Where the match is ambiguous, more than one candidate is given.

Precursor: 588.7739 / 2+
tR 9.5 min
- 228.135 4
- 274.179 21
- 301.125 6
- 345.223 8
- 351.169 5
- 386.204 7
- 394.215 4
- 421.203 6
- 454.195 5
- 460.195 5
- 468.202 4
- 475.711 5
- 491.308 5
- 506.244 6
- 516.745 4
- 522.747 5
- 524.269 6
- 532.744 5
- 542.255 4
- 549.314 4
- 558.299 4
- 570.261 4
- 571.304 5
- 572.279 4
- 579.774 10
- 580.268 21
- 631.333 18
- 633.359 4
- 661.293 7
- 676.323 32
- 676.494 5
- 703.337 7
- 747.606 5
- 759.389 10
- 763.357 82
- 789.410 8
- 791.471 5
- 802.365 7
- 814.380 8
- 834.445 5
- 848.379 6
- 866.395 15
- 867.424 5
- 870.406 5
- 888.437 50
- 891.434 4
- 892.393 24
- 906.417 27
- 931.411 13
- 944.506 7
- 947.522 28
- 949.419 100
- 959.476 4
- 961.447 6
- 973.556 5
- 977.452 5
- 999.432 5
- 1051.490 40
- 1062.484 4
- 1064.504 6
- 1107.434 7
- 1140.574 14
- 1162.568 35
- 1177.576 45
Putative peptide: GGLGESSDEVAR
Chance of being right: 0.99
Mods: none
Elemental formula: C46H77N15O21
Calculated monoisotopic mass: 1175.5418 Da
Mass error: -7.3 ppm
Explained intensity: 34%
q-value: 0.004
Protein match: Methyl-accepting chemotaxis protein McpR, putative (CC_2810, Q9A4M0)
Protein positions: 177-188
Order taken from the database: G1-L3, S7-E9, V10-R12
Fragment matches: 345.223 -> y3, 676.323 -> y6, 763.357 -> y7, 892.393 -> y8, 949.419 -> y9, 228.135 -> b3, 522.747 -> y10-H2O²⁺, 579.774 -> precursor-H2O²⁺, 580.268 -> precursor-NH3²⁺

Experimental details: Digested with trypsin. Data were collected on timsTOF Pro.